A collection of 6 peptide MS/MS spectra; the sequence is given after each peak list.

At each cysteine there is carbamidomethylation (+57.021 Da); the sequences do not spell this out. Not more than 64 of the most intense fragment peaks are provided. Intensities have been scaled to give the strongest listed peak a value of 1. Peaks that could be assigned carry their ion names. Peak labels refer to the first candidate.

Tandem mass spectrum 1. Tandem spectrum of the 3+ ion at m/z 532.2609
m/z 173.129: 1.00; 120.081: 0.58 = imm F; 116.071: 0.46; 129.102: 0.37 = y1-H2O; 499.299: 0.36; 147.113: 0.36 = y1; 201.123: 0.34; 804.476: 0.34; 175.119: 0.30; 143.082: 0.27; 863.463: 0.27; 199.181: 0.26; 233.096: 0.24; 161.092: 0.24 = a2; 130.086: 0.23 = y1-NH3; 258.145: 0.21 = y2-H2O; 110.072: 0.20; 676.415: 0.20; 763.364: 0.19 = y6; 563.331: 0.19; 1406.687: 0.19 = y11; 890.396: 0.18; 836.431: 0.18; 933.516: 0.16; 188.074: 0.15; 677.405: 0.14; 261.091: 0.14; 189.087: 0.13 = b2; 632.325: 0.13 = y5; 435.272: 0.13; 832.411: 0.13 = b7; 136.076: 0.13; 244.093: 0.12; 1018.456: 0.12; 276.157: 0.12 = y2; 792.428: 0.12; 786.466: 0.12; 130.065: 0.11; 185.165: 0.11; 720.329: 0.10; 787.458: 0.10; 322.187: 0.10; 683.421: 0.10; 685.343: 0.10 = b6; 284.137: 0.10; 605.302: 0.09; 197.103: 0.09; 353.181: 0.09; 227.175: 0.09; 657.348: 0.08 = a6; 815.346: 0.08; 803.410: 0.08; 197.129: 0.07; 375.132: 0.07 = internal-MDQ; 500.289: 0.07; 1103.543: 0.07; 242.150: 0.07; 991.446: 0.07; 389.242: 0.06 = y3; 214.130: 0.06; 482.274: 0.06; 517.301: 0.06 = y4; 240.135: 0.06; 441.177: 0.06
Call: STGRPWFMDQLEK 99%
Calculated mass: 1593.7610 Da | Bonds covered: 8 of 12 | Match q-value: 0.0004 | Order not shown by the fragments: S1-T2, G3-W6

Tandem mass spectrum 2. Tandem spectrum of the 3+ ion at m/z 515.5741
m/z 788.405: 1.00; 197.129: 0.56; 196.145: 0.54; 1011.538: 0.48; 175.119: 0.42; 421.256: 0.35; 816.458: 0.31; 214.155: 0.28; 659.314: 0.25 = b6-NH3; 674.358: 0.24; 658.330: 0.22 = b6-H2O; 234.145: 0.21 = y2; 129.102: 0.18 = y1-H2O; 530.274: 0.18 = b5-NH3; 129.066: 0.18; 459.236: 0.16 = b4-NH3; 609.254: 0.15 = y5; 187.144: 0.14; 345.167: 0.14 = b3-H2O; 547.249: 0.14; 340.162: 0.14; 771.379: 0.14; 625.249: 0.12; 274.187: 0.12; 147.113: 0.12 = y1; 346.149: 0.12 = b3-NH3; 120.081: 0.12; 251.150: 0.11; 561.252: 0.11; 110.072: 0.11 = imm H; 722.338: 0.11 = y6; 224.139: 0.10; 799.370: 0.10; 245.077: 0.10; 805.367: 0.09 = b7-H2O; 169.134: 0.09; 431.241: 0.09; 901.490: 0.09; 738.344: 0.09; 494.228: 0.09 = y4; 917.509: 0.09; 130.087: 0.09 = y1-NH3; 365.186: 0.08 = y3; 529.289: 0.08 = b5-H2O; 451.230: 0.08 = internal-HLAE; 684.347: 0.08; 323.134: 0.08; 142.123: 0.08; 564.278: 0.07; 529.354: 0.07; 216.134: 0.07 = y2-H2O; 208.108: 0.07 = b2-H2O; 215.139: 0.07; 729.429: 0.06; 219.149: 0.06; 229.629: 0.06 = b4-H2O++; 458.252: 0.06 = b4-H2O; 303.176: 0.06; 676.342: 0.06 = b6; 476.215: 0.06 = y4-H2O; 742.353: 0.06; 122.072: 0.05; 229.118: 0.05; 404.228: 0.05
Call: QPHLAEM[Oxidation]LDEMSK 99%
Calculated mass: 1543.7011 Da | Bonds covered: 7 of 12 | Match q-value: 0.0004 | Order not shown by the fragments: Q1-E6

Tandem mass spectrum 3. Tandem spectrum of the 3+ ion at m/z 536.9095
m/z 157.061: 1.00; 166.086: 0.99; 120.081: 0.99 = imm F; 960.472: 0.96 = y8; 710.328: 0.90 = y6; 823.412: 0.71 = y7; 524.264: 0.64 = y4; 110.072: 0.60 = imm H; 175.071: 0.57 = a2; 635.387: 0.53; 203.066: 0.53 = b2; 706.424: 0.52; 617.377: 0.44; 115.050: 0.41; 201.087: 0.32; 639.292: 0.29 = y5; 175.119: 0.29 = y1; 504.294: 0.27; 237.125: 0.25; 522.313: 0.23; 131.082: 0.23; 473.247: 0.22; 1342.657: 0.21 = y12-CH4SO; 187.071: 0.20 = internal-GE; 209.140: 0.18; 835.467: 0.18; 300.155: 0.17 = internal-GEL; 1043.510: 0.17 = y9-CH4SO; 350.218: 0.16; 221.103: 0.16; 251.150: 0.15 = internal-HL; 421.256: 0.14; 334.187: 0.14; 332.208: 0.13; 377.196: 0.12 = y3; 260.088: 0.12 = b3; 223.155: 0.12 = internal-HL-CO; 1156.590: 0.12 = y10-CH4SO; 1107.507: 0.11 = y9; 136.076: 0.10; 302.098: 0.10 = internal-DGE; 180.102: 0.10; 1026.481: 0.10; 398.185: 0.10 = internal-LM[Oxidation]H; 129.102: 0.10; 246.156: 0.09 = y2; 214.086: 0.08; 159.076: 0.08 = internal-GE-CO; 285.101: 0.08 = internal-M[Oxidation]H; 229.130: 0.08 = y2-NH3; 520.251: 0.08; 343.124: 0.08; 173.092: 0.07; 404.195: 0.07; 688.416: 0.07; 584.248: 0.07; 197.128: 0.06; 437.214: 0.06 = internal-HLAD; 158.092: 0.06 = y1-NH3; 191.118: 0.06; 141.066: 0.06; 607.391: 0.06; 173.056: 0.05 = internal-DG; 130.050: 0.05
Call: SDGELM[Oxidation]HLADFMAR 99%
Calculated mass: 1607.7072 Da | Bonds covered: 11 of 13 | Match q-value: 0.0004 | Order not shown by the fragments: S1-D2, E4-L5

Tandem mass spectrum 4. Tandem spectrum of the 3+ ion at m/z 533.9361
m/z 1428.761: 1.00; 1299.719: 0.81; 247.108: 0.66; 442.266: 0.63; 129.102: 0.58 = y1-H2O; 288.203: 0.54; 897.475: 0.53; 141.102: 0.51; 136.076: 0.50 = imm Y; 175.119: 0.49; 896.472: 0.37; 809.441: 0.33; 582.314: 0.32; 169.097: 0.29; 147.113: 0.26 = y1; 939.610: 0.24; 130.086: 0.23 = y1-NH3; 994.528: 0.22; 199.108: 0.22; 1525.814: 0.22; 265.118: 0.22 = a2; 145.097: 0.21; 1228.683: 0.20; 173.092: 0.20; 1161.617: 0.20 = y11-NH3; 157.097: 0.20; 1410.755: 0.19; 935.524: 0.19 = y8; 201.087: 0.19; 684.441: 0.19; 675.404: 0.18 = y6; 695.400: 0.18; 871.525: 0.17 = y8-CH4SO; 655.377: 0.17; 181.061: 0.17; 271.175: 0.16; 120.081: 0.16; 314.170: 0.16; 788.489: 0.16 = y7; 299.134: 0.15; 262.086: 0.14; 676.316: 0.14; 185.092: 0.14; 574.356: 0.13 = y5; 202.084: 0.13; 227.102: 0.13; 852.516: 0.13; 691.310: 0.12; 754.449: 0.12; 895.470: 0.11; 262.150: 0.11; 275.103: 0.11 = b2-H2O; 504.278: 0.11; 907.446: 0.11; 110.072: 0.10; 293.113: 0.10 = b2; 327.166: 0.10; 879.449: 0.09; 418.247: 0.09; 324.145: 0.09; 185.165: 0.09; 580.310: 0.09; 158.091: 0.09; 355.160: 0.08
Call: EYESGVM[Oxidation]LTGELKK 90%
Calculated mass: 1598.7862 Da | Bonds covered: 6 of 13 | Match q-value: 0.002 | Order not shown by the fragments: E1-Y2, E3-V6, G10-K13

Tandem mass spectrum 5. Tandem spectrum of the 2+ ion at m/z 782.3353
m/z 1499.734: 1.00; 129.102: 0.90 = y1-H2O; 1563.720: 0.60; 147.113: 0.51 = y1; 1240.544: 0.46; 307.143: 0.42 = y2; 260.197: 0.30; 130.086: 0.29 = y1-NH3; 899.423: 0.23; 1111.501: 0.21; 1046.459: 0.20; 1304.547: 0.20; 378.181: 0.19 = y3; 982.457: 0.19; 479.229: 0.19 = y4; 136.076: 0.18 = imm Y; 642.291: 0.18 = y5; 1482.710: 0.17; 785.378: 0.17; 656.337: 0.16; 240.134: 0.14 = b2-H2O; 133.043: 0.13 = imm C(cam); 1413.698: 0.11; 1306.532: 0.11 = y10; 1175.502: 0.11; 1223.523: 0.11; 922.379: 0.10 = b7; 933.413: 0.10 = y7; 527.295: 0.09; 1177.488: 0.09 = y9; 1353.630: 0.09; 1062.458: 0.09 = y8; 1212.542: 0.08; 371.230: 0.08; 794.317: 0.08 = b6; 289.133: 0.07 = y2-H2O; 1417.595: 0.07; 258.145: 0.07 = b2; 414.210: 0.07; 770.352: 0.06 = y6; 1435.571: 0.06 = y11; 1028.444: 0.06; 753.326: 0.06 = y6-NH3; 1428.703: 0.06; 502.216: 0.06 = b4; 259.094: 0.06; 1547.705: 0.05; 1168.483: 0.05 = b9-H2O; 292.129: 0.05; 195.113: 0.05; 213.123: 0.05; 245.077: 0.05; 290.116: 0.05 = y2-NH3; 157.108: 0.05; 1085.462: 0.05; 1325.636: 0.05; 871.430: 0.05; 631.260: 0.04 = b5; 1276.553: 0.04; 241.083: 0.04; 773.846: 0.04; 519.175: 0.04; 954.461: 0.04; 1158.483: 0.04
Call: KEEDEYQYTACK 99%
Calculated mass: 1562.6559 Da | Bonds covered: 11 of 11 | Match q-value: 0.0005 | Order not shown by the fragments: none

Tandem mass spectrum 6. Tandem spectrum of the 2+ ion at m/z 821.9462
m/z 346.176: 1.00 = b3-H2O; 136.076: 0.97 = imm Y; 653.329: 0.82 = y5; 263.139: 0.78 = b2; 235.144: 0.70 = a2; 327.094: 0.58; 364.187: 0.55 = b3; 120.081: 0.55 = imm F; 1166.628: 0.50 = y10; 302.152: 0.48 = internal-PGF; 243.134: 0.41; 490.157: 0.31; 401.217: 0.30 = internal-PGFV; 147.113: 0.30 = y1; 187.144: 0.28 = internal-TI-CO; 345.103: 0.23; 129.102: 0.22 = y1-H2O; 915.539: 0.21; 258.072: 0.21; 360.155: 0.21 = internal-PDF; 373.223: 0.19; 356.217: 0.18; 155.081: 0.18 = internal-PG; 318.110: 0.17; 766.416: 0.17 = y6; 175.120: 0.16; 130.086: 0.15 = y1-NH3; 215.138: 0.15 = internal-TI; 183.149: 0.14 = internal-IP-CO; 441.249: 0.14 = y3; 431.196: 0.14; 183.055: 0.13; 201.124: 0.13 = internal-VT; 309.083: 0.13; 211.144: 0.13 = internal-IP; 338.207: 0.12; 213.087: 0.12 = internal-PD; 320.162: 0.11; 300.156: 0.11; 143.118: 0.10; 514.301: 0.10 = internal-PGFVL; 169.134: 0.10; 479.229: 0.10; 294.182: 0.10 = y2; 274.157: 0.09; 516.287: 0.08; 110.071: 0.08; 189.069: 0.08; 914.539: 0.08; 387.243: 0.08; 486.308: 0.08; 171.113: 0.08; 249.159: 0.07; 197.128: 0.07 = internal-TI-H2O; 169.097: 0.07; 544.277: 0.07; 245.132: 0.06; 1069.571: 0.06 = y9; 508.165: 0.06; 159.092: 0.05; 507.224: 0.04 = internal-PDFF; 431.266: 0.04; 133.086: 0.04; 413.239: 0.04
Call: YVTIPGFVLPDFFK 99%
Calculated mass: 1641.8807 Da | Bonds covered: 9 of 13 | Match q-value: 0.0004 | Order not shown by the fragments: Y1-V2, G6-V8, P10-D11

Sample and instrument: Species in the dataset: Spodoptera frugiperda and Trichoplusia ni. Digestion enzyme: trypsin. Multiply charged fragments may be listed at their singly charged m/z, since the data were charge-deconvoluted.